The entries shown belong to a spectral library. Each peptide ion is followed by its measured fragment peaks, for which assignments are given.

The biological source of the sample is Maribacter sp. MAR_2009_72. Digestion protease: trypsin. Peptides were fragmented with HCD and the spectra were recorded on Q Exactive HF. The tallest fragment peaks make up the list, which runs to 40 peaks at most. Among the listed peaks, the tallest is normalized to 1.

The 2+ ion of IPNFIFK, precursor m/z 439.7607
86.10 [1.000] = imm. L/I
70.07 [0.260] = imm. P
383.22 [0.245] = y(6) 2+
120.08 [0.221] = imm. F
129.10 [0.129] = y(1)-H2O
201.12 [0.124]
359.17 [0.114] = int. PNF
72.08 [0.106]
84.08 [0.099] = imm. K-NH3
147.11 [0.078] = y(1)
651.35 [0.072] = y(5)-NH3
212.10 [0.065] = int. PN
69.07 [0.060]
294.18 [0.058] = y(2)
668.37 [0.052] = y(5)
130.09 [0.050] = y(1)-NH3
472.26 [0.049] = b(4)
765.43 [0.049] = y(6)
199.18 [0.045]
136.08 [0.044]
244.17 [0.038]
374.71 [0.038] = y(6)-NH3 2+
554.33 [0.036] = y(4)
110.07 [0.035]
304.10 [0.033]
444.26 [0.033] = a(4)
249.12 [0.031]
262.12 [0.029] = int. NF
215.14 [0.023]
204.13 [0.022]
175.12 [0.021]
84.05 [0.020]
211.14 [0.019] = b(2)
407.26 [0.018] = y(3)
183.15 [0.018] = a(2)
185.16 [0.018]
102.05 [0.016]
233.16 [0.015]
159.08 [0.015]
277.12 [0.014]
Confidence: 0.99